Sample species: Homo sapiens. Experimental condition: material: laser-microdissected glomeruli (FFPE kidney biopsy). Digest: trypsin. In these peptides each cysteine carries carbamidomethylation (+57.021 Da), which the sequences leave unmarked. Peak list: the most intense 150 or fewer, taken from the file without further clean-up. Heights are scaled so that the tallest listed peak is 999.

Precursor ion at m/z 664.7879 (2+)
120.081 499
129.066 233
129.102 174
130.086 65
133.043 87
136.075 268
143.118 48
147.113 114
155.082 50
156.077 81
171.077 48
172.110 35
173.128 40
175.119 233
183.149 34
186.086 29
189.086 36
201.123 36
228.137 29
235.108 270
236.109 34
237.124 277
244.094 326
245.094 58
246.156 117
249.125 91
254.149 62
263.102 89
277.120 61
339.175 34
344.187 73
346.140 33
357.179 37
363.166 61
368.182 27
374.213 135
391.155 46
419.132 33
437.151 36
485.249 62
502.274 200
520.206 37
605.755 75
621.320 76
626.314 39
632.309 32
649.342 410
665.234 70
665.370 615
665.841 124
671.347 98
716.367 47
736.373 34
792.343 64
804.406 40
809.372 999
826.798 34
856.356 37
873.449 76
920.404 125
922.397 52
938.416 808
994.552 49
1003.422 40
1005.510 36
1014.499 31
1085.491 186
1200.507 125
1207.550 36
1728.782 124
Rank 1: GADFQ(deam)CFQQAR
ID confidence: 99%
Molecular formula: C56H81N17O19S
Calculated mass: 1327.5615 Da
Error: -0.2 ppm
Bond coverage: 9 of 10
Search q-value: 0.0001
Source protein: Collagen alpha-1(XVIII) chain (COL18A1, P39060)
Position in protein: 1599-1609
Species: Homo sapiens
Measured neutral mass: 1327.561 Da
Residues the ladder does not order: G1-A2
Assigned peaks: y1 175.119; y2 246.156; y3 374.213; y4 502.274; y5 649.342; y6 809.372; y7 938.416; y8 1085.491; y9 1200.507; b2 129.066; b3 244.094; b5 520.206; y4-NH3 485.249; y5-NH3 632.309; y6-NH3 792.343; internal DF-CO 235.108; internal FQ(deam)-CO 249.125; internal DF 263.102; internal FQ(deam) 277.120; internal FQ(deam)C 437.151; imm F 120.081; imm C(cam) 133.043; internal DF-CO M+1 236.109; b3 M+1 245.094